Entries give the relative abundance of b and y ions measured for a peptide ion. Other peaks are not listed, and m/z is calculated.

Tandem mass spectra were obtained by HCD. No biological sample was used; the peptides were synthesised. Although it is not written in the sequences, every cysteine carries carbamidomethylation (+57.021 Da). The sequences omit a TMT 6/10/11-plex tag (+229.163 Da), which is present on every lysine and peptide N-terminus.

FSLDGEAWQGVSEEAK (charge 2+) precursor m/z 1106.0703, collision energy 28
376.276: 21 <y_1>
377.239: 14 <b_1>
447.313: 23 <y_2>
464.271: 10 <b_2>
576.355: 14 <y_3>
577.355: 14 <b_3>
692.382: 100 <b_4>
705.398: 7 <y_4>
749.403: 3 <b_5>
792.430: 30 <y_5>
878.446: 25 <b_6>
891.498: 6 <y_6>
948.520: 32 <y_7>
949.483: 27 <b_7>
1076.578: 15 <y_8>
1135.562: 14 <b_8>
1262.658: 19 <y_9>
1263.621: 27 <b_9>
1320.642: 7 <b_10>
1333.695: 13 <y_10>
1419.711: 14 <b_11>
1462.738: 2 <y_11>
1506.743: 3 <b_12>
1519.759: 45 <y_12>
1634.786: 5 <y_13>
1635.785: 4 <b_13>
1764.828: 2 <b_14>
1834.902: 3 <y_15>
1835.865: 3 <b_15>

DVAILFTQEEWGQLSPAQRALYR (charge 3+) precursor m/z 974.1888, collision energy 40
175.119: 38 <y_1>
338.182: 7 <y_2>
339.706: 1 <y_5^2>
345.197: 63 <b_1>
444.266: 39 <b_2>
451.266: 5 <y_3>
487.780: 7 <y_8^2>
515.303: 94 <b_3>
522.303: 15 <y_4>
531.296: 5 <y_9^2>
587.838: 3 <y_10^2>
628.387: 100 <b_4>
651.867: 3 <y_11^2>
678.405: 2 <y_5>
680.378: 6 <y_12^2>
741.471: 86 <b_5>
773.418: 22 <y_13^2>
806.463: 1 <y_6>
837.939: 11 <y_14^2>
877.500: 1 <y_7>
888.539: 33 <b_6>
902.460: 4 <y_15^2>
966.490: 3 <y_16^2>
989.587: 12 <b_7>
1017.014: 5 <y_17^2>
1061.585: 6 <y_9>
1090.548: 9 <y_18^2>
1117.646: 6 <b_8>
1147.090: 11 <y_19^2>
1174.669: 3 <y_10>
1203.632: 12 <y_20^2>
1239.150: 8 <y_21^2>
1246.688: 7 <b_9>
1288.685: 12 <y_22^2>
1302.728: 2 <y_11>
1359.749: 6 <y_12>
1373.724: 3 <b_22^2>
1375.731: 9 <b_10>
1545.828: 2 <y_13>
1674.871: 1 <y_14>

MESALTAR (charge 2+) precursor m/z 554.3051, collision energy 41
175.119: 100 <y_1>
246.156: 24 <y_2>
347.204: 7 <y_3>
361.211: 16 <b_1>
460.288: 5 <y_4>
490.253: 21 <b_2>
531.325: 7 <y_5>
577.285: 40 <b_3>
618.357: 28 <y_6>
648.322: 93 <b_4>
747.400: 17 <y_7>
761.406: 42 <b_5>
862.454: 14 <b_6>

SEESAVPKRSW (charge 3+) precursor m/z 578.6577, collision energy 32
446.245: 20 <b_2>
451.774: 20 <y_5^2>
501.308: 20 <y_6^2>
575.287: 40 <b_3>
580.343: 80 <y_8^2>
643.871: 13 <b_8^2>
644.864: 27 <y_9^2>
662.319: 27 <b_4>
709.385: 13 <y_10^2>
733.357: 100 <b_5>
832.425: 27 <b_6>
902.541: 27 <y_5>

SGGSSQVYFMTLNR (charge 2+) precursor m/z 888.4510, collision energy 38
175.119: 62 <y_1>
289.162: 12 <y_2>
317.202: 32 <b_1>
374.224: 11 <b_2>
402.246: 11 <y_3>
431.245: 19 <b_3>
503.294: 17 <y_4>
518.277: 18 <b_4>
605.309: 13 <b_5>
634.334: 10 <y_5>
733.368: 100 <b_6>
781.403: 18 <y_6>
832.436: 86 <b_7>
944.466: 17 <y_7>
995.500: 53 <b_8>
1043.534: 11 <y_8>
1142.568: 21 <b_9>
1258.625: 7 <y_10>
1273.608: 10 <b_10>
1345.657: 6 <y_11>
1459.700: 24 <y_13>
1601.783: 9 <b_13>

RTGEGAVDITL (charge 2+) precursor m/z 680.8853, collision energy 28
132.102: 1 <y_1>
233.150: 15 <y_2>
401.224: 1 <b_6^2>
450.759: 3 <b_7^2>
508.272: 100 <b_8^2>
564.814: 32 <b_9^2>
615.338: 33 <b_10^2>
673.383: 2 <b_4>
900.510: 1 <b_7>
1015.537: 5 <b_8>
1128.621: 3 <b_9>